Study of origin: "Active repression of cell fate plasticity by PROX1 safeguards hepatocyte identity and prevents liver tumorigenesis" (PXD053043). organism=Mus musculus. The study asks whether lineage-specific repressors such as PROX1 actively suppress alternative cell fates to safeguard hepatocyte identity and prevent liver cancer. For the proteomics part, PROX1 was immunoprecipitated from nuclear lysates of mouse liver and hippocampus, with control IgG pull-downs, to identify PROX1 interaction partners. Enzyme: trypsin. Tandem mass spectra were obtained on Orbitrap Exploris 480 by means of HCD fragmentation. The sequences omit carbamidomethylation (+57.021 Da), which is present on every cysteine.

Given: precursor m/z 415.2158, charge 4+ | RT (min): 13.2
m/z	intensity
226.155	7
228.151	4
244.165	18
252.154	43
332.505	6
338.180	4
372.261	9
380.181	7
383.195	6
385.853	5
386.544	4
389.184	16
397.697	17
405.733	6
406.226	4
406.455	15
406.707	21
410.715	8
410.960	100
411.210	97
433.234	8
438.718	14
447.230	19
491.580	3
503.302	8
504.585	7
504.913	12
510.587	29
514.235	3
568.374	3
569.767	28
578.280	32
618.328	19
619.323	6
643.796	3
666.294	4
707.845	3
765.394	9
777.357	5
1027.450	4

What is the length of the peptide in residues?
Residue count: 14.

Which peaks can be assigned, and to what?
  244.165 y2
  372.261 y3
  503.302 y4
  252.154 y4(2+)
  618.328 y5
  765.394 y6
  383.195 y6(2+)
  386.544 y9(3+)
  491.580 y12(3+)
  510.587 y13(3+)
  397.697 b7(2+)
  447.230 b8(2+)
  578.280 b10(2+)
  385.853 b10(3+)
  643.796 b11(2+)
  707.845 b12(2+)
  504.585 b13(3+)
  226.155 y2-H2O
  777.357 b7-NH3
  389.184 b7-NH3(2+)
  438.718 b8-NH3(2+)
  569.767 b10-NH3(2+)
  410.715 precursor-H2O(4+)
  410.960 precursor-NH3(4+)
  411.210 precursor-NH3(4+) isotope

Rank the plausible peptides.
KGEADRHVFDMKPK, 99%

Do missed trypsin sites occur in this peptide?
2, on the C-terminal side of K1 and R6.

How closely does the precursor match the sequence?
The mass error is -3.9 ppm, as the calculated m/z is 415.2174.